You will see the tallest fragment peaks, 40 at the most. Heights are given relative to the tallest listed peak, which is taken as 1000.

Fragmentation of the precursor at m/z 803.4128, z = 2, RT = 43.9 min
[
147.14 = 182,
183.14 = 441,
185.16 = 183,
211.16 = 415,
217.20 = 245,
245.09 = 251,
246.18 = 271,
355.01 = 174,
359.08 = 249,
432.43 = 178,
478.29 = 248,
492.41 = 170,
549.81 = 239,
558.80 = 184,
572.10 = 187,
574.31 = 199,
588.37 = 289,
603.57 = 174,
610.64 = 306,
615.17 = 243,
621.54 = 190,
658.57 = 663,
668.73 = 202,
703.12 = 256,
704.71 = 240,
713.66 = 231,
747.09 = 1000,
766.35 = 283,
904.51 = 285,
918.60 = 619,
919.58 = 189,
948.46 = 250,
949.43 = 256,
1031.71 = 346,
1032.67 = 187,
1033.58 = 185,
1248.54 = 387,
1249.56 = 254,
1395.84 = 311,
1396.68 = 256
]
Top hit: IPFSEQMDPTTLVK
Reliability: 99%
Mods: none
Calculated mass: 1604.8120 Da
Mass error: -0.6 ppm
Cleavages seen: 9 of 13
From protein: SLH domain-containing protein (Ccel_3398, B8I1Q1)
Observed mass: 1604.811 Da
Identified fragments:
ion	m/z
y1	147.14
a2	183.14
b2	211.16
y2	246.18
y3	359.08
b5	574.31
y6	658.57
y13^2+	747.09
y8	904.51
b8	948.46
y11	1248.54
y11 M+1	1249.56
y12	1395.84
y12 M+1	1396.68

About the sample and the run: Sample details: organism: Ruminiclostridium cellulolyticum + Desulfovibrio vulgaris + Methanospirillum hungatei + Methanosaeta concilii; strain: H10 + Hildenborough + JF-1 + GP6; material: cells (quad-culture cell pellet); medium: modified VM medium with 10 g/L cellulose. Proteolytic enzyme: trypsin. Tandem mass spectra were obtained on LTQ Orbitrap Elite by means of HCD fragmentation. Fragments were measured at unit resolution, so match them within 0.5 m/z.